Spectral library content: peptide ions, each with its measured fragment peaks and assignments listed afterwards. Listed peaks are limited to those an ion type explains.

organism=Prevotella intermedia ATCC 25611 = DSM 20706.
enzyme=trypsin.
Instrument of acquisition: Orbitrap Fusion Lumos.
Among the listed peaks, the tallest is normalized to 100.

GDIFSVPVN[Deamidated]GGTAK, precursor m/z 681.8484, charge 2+
120.08 = 10 Imm-F
169.13 = 3 int(VP-CO)
173.06 = 2 b2
197.13 = 2 int(VP)
201.12 = 3 y2-NH3
217.10 = 2 int(FS-H2O)
233.16 = 5 int(IF-CO)
235.11 = 4 int(FS)
258.15 = 3 a3
261.16 = 4 int(IF)
272.12 = 3 int(VN[Deamidated]G)
286.14 = 17 b3
312.16 = 4 int(PVN[Deamidated])
319.20 = 3 y3
372.70 = 3 y8++
376.22 = 3 y4
433.24 = 15 y5
492.25 = 2 a5
502.23 = 3 b5-H2O
520.24 = 2 b5
527.25 = 3 int(PVN[Deamidated]GGT)
548.27 = 10 y6
601.30 = 3 b6-H2O
647.34 = 2 y7
726.38 = 7 y8-H2O
744.39 = 100 y8
843.46 = 10 y9
930.49 = 21 y10
1077.56 = 8 y11
1078.56 = 9 y11 isotope
Est. probability: 0.99

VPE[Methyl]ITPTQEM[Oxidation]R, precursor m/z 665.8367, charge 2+
169.13 = 20 a2
175.12 = 19 y1
197.13 = 29 b2
199.11 = 6 int(TP)
213.12 = 24 int(PE[Methyl]-CO)
241.12 = 75 int(PE[Methyl])
322.15 = 8 y2
322.18 = 9 b3-H2O
340.19 = 41 b3
354.20 = 34 int(PE[Methyl]I)
389.18 = 8 y6++
425.28 = 10 a4
453.27 = 8 b4
455.25 = 11 int(PE[Methyl]IT)
554.32 = 8 b5
584.31 = 16 y10-CH4SO++
607.30 = 9 y10-H2O++
616.30 = 43 y10++
656.83 = 13 prec-H2O++
657.33 = 100 prec-NH3++
680.30 = 8 y5
713.36 = 52 y6-CH4SO
777.36 = 88 y6
814.41 = 48 y7-CH4SO
878.40 = 68 y7
927.49 = 36 y8-CH4SO
974.47 = 8 y8-NH3
991.49 = 51 y8
1070.55 = 28 y9-CH4SO
1134.55 = 29 y9
Est. probability: 0.90